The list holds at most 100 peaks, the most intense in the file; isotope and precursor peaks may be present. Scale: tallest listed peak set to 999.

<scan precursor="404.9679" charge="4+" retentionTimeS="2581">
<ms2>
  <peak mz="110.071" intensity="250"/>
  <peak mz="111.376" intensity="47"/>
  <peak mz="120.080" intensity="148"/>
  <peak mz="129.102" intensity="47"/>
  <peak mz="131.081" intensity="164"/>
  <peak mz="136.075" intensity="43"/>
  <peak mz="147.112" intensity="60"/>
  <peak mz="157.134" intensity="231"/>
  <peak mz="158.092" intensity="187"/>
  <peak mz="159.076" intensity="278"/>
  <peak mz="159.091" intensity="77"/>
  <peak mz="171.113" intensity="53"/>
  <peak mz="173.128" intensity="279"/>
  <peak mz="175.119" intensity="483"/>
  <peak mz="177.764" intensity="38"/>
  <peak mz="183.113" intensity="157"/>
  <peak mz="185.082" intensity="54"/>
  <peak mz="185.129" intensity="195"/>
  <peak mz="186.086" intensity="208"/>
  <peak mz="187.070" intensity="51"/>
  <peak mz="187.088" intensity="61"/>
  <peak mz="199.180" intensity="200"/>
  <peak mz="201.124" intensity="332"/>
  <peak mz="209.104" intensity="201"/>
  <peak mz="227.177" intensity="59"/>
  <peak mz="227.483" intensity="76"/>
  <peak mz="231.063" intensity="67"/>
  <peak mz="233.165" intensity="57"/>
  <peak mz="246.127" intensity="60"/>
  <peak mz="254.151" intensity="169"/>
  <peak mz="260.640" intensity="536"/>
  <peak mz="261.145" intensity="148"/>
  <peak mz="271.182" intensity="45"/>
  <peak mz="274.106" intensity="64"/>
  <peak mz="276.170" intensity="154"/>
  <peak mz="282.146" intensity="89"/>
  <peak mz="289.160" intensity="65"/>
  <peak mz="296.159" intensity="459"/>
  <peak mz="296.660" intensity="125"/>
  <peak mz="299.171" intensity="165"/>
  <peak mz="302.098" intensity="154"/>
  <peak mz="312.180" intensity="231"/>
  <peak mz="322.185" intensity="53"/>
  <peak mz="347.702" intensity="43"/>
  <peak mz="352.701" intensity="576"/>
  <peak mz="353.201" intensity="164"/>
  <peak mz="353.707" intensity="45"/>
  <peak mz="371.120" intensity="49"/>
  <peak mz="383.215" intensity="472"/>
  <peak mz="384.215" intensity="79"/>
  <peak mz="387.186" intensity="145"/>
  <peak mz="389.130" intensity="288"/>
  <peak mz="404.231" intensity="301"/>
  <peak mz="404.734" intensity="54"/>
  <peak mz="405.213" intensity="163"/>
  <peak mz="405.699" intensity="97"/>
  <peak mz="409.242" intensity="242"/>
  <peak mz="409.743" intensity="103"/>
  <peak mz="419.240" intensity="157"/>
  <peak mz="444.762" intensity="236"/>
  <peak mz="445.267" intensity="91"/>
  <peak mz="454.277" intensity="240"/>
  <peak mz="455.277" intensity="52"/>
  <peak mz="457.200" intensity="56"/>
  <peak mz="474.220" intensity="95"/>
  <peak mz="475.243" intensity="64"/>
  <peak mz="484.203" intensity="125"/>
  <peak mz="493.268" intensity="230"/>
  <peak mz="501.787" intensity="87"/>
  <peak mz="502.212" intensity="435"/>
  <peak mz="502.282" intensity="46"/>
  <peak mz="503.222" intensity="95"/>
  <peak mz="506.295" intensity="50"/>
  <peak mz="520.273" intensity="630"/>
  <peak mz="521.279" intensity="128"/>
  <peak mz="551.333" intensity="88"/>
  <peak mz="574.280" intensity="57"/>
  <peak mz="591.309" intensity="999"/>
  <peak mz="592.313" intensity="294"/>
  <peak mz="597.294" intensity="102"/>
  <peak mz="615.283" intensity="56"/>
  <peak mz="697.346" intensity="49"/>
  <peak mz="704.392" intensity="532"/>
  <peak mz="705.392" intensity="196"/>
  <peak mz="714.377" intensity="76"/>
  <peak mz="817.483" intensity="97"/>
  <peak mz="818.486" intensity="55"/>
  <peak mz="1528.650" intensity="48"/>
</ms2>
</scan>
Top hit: LSADDLNALIAHAHR (99%)
Mods: none
Error: -0.3 ppm
Share of listed intensity explained: 80%
Backbone bonds with an ion: 12 of 14
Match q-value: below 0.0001
From protein: MICOS complex subunit MIC60 (IMMT, F1MXX0)
Organism: Bos taurus
Measured neutral mass: 1615.842 Da
Explained peaks: 110.071 immonium H; 131.081 internal SA-CO; 157.134 internal AL-CO; 158.092 y1-NH3; 159.076 internal SA; 173.128 a2; 175.119 y1; 183.113 b2-H2O; 185.129 internal AL; 186.086 internal NA; 187.070 internal AD; 187.088 internal NA+i; 199.180 internal LI-CO; 201.124 b2; 209.104 internal AH; 227.177 internal LI; 231.063 internal DD; 254.151 b3-H2O; 260.640 y4²⁺; 261.145 y4²⁺+i; 274.106 internal SAD; 296.159 y5²⁺; 296.660 y5²⁺+i; 299.171 internal LNA; 302.098 internal ADD; 312.180 y2; 322.185 internal IAH; 352.701 y6²⁺; 353.201 y6²⁺+i; 383.215 y3; 384.215 y3+i; 387.186 b4; 389.130 internal SADD; 409.242 y7²⁺; 409.743 y7²⁺+i; 444.762 y8²⁺; 445.267 y8²⁺+i; 474.220 a5; 484.203 b5-H2O; 493.268 y9-NH3²⁺; 501.787 y9²⁺; 502.212 b5; 520.273 y4; 521.279 y4+i; 574.280 y5-NH3; 591.309 y5; 592.313 y5+i; 597.294 b6-H2O; 704.392 y6; 705.392 y6+i; 817.483 y7; 818.486 y7+i

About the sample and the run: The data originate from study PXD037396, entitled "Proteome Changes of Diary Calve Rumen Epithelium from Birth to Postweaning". organism=Bos taurus. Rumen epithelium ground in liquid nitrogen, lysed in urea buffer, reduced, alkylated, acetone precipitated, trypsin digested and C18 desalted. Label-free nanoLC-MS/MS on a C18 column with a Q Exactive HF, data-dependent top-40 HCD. Sample conditions: strain: Holstein; material: rumen epithelium. Enzyme: trypsin. Note that the data were acquired on Q Exactive HF with HCD fragmentation.